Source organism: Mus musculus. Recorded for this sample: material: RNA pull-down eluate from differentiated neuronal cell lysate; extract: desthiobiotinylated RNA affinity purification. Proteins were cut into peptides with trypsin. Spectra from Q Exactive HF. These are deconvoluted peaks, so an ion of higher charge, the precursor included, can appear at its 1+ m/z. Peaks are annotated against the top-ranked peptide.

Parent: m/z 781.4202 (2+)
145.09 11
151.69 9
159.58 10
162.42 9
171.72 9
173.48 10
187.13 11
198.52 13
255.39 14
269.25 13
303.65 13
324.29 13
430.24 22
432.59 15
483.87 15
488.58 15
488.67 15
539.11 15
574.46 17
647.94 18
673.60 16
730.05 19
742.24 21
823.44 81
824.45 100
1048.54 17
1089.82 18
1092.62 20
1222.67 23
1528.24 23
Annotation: 430.24: y4+ | 823.44: y8+ | 1092.62: y11+ +VGL
Interpretation: APATEVGLPQPAPSAR
Chance of being right: 0.60
Could also be: another sequence or form 0.40
Neutral mass: 1560.826 Da